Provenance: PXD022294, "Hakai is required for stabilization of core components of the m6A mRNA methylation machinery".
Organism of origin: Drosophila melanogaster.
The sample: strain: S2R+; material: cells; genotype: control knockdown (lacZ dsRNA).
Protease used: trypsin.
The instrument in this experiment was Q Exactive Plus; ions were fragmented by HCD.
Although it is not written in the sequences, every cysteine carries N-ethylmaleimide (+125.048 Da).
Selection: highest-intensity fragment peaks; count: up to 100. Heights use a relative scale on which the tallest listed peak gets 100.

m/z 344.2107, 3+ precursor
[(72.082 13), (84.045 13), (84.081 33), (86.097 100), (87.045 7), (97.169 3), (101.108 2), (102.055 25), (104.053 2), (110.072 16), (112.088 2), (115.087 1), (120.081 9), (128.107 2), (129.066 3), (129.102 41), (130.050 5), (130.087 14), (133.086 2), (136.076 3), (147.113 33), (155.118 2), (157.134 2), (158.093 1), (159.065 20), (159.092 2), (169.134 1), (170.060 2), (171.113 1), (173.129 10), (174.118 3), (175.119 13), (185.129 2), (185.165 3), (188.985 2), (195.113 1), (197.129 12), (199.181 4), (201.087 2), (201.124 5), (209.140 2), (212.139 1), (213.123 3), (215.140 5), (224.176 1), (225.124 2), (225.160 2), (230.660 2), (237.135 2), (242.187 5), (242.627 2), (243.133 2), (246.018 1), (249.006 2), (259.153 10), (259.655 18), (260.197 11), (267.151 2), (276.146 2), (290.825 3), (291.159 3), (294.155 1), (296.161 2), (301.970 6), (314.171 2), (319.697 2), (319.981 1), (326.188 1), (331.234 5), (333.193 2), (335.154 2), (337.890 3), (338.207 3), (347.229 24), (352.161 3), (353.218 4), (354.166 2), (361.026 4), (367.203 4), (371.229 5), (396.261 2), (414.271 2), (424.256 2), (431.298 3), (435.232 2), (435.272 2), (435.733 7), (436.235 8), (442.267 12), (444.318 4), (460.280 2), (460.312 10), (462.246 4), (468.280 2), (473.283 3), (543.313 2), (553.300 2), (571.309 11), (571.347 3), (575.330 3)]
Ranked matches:
#1 KLEAEISLK, 0.99
Elemental formula: C46H83N11O15 | Precursor mass error: +3.2 ppm | Backbone bonds with an ion: 7 of 8 | Protein: DNA repair protein RAD50 (rad50, Q9W252) | Protein positions: 996-1004 | Organism: Drosophila melanogaster | Observed mass: 1029.610 Da | Residues whose order the peaks leave open: K1-L2
Identified fragments:
- 84.045: immonium E-H2O
- 84.081: immonium K-NH3
- 86.097: immonium L/I
- 101.108: a1
- 102.055: immonium E
- 129.102: y1-H2O
- 130.087: y1-NH3
- 147.113: y1
- 174.118: y3++
- 213.123: b4-NH3++
- 224.176: b2-H2O
- 225.160: b2-NH3
- 230.660: y4++
- 242.187: b2
- 260.197: y2
- 296.161: int LEA-H2O
- 314.171: int LEA
- 338.207: precursor-H2O+++
- 347.229: y3
- 353.218: b3-H2O
- 371.229: b3
- 414.271: a4
- 424.256: b4-H2O
- 442.267: b4
- 460.312: y4
- 543.313: a5
- 553.300: b5-H2O
- 571.309: b5
- 571.347: y5-H2O